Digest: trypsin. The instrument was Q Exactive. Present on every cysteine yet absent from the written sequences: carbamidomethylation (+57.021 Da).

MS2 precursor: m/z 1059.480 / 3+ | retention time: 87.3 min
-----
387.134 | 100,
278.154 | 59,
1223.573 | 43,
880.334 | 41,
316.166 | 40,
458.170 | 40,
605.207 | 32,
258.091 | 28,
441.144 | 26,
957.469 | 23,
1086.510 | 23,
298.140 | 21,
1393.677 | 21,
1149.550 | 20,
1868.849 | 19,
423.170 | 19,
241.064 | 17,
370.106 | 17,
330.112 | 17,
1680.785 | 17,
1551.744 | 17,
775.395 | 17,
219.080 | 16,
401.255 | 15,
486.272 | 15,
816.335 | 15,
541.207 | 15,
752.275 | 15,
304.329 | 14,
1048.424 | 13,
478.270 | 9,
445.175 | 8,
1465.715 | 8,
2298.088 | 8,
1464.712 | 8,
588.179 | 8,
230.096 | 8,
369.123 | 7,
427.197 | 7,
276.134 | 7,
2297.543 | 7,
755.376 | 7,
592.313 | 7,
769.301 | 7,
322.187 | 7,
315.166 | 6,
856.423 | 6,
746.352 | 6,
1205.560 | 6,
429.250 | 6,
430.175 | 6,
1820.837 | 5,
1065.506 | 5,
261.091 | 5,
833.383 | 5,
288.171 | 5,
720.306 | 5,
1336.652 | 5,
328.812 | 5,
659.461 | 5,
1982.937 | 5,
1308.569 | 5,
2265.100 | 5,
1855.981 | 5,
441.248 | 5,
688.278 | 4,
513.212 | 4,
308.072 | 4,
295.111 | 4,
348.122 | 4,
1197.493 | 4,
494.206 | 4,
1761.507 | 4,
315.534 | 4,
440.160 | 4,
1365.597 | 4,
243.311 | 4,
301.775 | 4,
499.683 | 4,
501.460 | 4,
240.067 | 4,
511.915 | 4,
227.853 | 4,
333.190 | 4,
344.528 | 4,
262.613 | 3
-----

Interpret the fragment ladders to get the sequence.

For precursor m/z 1059.480 and charge 3+: neutral mass 3175.418 Da.

y ladder, read from the C-terminal end, beginning with water plus a proton (19.018):
y2 278.154: +259.136 = a gap that fits K + M (order open)
y4 478.270: +200.116 = a gap that fits L/I + S, or T + V (order open)
y5 592.313: +114.043 = N
y6 755.376: +163.063 = Y
y7 856.423: +101.047 = T
y8 957.469: +101.046 = T
y9 1086.510: +129.041 = E
y10 1223.573: +137.063 = H
y11 1336.652: +113.079 = L/I
y12 1393.677: +57.025 = G
y13 1464.712: +71.035 = A
y14 1551.744: +87.032 = S
y15 1680.785: +129.041 = E
y17 1868.849: +188.064 = a gap that fits G + M, or S + T (order open)
Mass difference, last y ion to MH+: 1307.58 = unidentified residues

Here is the b series, read from the N-terminus and starting from a proton (1.007):
b2 258.091: +257.084 = a gap that fits C(+57.02) + P, or E + Q (order open)
b3 387.134: +129.043 = E
b4 458.170: +71.036 = A
b5 605.207: +147.037 = M(+15.99)
b6 752.275: +147.068 = F
b7 880.334: +128.059 = Q
b9 1048.424: +168.090 = a gap that fits A + P (order open)
b11 1308.569: +260.145 = a gap that fits F + L/I (order open)
b12 1365.597: +57.028 = G

Across the two ladders, b 1365.597 to the complement of y 1680.785: 131.05 = M

Putting the steps together: [257.084]EAM[Oxidation]FQ[168.090][260.145]GMESAGLHETTYN[200.116][259.136]. This is not a full sequence. Read L as L or I.

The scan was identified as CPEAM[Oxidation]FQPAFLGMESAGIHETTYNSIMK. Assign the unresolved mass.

257.084 = C[Carbamidomethyl]P (calculated 257.083)
168.090 = PA (calculated 168.090)
260.145 = FL (calculated 260.152)
200.116 = SI (calculated 200.116)
259.136 = MK (calculated 259.135)
The peptide's calculated mass is 3175.412 Da.

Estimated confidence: 99%
Fragment matches: 219.080 int AM[Oxidation] | 230.096 a2 | 258.091 b2 | 261.091 int ME | 276.134 int FQ | 278.154 y2 | 295.111 int M[Oxidation]F | 298.140 int PEA | 315.166 int NSI | 316.166 int PAF | 330.112 int EAM[Oxidation]-H2O | 348.122 int EAM[Oxidation] | 369.123 b3-H2O | 387.134 b3 | 423.170 int M[Oxidation]FQ | 429.250 int PAFL | 430.175 a4 | 440.160 b4-H2O | 445.175 int PEAM[Oxidation] | 458.170 b4 | 478.270 y4 | 486.272 int PAFLG | 494.206 int AM[Oxidation]FQ | 541.207 b5-CH4SO | 592.313 y5 | 605.207 b5 | 688.278 b6-CH4SO | 720.306 int PEAM[Oxidation]FQ | 752.275 b6 | 755.376 y6 | 816.335 b7-CH4SO | 856.423 y7 | 880.334 b7 | 957.469 y8 | 1048.424 b9 | 1086.510 y9 | 1205.560 y10-H2O | 1223.573 y10 | 1308.569 b11 | 1336.652 y11 | 1365.597 b12 | 1393.677 y12 | 1464.712 y13 | 1465.715 y13 isotope | 1551.744 y14 | 1680.785 y15 | 1868.849 y17